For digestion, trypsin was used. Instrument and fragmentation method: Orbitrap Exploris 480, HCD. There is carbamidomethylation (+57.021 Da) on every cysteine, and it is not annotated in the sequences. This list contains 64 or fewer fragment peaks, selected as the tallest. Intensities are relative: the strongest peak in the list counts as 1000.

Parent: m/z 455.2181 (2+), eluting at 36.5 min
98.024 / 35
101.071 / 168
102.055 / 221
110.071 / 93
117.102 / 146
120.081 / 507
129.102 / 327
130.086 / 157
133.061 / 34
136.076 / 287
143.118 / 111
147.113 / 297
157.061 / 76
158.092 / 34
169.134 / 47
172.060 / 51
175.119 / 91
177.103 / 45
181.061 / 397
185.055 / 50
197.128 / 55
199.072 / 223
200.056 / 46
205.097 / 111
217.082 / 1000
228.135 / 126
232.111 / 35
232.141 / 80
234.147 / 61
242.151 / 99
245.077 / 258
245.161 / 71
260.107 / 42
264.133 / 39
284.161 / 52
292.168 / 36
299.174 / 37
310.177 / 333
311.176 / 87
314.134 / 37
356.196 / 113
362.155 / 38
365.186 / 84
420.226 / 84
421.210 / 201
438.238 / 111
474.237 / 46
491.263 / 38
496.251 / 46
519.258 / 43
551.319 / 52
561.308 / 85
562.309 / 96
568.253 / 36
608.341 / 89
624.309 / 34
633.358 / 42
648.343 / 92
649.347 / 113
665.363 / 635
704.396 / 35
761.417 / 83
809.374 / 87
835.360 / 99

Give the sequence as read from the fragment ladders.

Precursor m/z 455.2181, charge 2+, neutral mass 908.422 Da.

Reading from the C-terminal end, the y series starts at water plus a proton (19.018):
y1 147.113: +128.095 = K
y2 310.177: +163.064 = Y
y3 438.238: +128.061 = Q
y4 551.319: +113.081 = L/I
y5 608.341: +57.022 = G
y6 665.363: +57.022 = G
Gap from the last y ion to MH+: 244.07 = a gap, perhaps D + E

That gives <gap 244.07>GGLQYK; these steps do not settle the rest. Mass does not tell L from I, so L stands for either.

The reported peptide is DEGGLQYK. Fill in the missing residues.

244.07 = DE (calculated 244.070)
Calculated mass 908.424 Da; observed 908.422 Da.

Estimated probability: 0.99
Peak labels: 147.113 (y(1)); 310.177 (y(2)); 438.238 (y(3)); 551.319 (y(4)); 608.341 (y(5)); 665.363 (y(6)); 245.077 (b(2)); 129.102 (y(1)-H2O); 130.086 (y(1)-NH3); 292.168 (y(2)-H2O); 420.226 (y(3)-H2O); 421.210 (y(3)-NH3); 648.343 (y(6)-NH3); 217.082 (a(2)); 228.135 (int(GGL)); 242.151 (int(LQ)); 299.174 (int(GLQ)); 356.196 (int(GGLQ)); 101.071 (Imm-Q); 102.055 (Imm-E); 136.076 (Imm-Y)